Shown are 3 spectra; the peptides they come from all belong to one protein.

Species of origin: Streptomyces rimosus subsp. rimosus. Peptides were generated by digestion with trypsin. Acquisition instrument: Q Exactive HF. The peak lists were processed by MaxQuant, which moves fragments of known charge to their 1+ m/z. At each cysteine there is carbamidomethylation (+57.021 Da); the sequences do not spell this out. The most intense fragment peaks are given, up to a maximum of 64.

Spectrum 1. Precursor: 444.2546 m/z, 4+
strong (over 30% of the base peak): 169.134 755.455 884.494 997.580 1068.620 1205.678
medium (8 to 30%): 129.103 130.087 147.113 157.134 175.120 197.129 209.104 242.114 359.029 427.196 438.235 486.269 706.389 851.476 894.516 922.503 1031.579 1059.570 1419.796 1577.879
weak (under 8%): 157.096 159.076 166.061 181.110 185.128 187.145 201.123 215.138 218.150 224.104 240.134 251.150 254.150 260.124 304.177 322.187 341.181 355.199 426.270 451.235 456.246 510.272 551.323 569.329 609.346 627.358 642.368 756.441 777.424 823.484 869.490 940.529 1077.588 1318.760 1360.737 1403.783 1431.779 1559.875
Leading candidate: PVGTTIHAIELRPGGGAK
Match confidence: very high
Matched peaks: 147.113 = y1, 218.150 = y2, 486.269 = y6, 642.368 = y7, 755.455 = y8, 884.494 = y9, 997.580 = y10, 1068.620 = y11, 1205.678 = y12, 1318.760 = y13, 1419.796 = y14, 1577.879 = y16, 197.129 = b2, 254.150 = b3, 355.199 = b4, 456.246 = b5, 569.329 = b6, 706.389 = b7, 777.424 = b8, 129.103 = y1-H2O, 130.087 = y1-NH3, 201.123 = y2-NH3, 1559.875 = y16-H2O, 438.235 = b5-H2O, 551.323 = b6-H2O, 169.134 = a2, 157.096 = int. VG, 157.134 = int. AI-CO, 159.076 = int. GT, 181.110 = int. HA-CO, 185.128 = int. AI, 187.145 = int. TI-CO, 209.104 = int. HA, 215.138 = int. TI, 242.114 = int. GTT-H2O, 251.150 = int. IH, 260.124 = int. GTT, 322.187 = int. IHA

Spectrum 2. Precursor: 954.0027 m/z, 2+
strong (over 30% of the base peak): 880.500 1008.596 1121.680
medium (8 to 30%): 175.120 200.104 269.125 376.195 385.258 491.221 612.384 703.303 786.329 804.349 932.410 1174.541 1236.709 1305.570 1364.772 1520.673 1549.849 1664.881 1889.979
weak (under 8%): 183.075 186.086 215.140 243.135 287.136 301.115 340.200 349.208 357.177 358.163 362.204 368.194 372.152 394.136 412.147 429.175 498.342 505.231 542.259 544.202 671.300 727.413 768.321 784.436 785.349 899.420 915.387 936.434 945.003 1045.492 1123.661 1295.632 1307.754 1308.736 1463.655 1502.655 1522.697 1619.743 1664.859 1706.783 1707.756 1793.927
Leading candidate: IEN[+0.9840]GQGADIKPGNNLPLR
Match confidence: very high
Matched peaks: 175.120 = y1, 385.258 = y3, 498.342 = y4, 612.384 = y5, 880.500 = y8, 1008.596 = y9, 1121.680 = y10, 1236.709 = y11, 1307.754 = y12, 1364.772 = y13, 1549.849 = y15, 1664.881 = y16, 1793.927 = y17, 243.135 = b2, 358.163 = b3, 671.300 = b7, 786.329 = b8, 899.420 = b9, 1295.632 = b13, 768.321 = b8-H2O, 215.140 = a2, 945.003 = precursor-H2O²⁺, 186.086 = int. GQ, 269.125 = int. PGN, 301.115 = int. N[+0.9840]GQ, 357.177 = int. GADI, 372.152 = int. QGAD

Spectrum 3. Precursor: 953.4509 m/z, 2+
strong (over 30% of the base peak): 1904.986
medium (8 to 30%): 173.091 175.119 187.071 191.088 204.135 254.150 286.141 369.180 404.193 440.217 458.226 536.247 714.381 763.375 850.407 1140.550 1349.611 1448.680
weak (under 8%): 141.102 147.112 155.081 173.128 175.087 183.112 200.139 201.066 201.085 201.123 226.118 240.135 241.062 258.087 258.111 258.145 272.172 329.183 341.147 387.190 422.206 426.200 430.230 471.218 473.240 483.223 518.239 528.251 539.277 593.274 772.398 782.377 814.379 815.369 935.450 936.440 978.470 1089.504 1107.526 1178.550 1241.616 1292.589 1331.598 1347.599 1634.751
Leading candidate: ATVGEVGNAEQSNINW[+31.9898]GK
Match confidence: high
Matched peaks: 147.112 = y1, 204.135 = y2, 422.206 = y3, 536.247 = y4, 763.375 = y6, 850.407 = y7, 978.470 = y8, 1178.550 = y10, 1292.589 = y11, 1349.611 = y12, 1448.680 = y13, 1634.751 = y15, 173.091 = b2, 329.183 = b4, 458.226 = b5, 404.193 = y3-H2O, 518.239 = y4-H2O, 1089.504 = y9-H2O, 1331.598 = y12-H2O, 155.081 = b2-H2O, 254.150 = b3-H2O, 440.217 = b5-H2O, 782.377 = b9-NH3, 430.230 = a5, 240.135 = int. TVG-H2O, 258.145 = int. TVG, 286.141 = int. VGE, 387.190 = int. TVGE

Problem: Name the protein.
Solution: Large ribosomal subunit protein uL2 (rplB, A0ABY3Z3Q2).

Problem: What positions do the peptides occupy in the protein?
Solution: IENGQGADIKPGNNLPLR (117-134), PVGTTIHAIELRPGGGAK (137-154), ATVGEVGNAEQSNINWGK (191-208).

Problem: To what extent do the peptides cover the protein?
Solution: Coverage by residue: 54 of 278 (19%).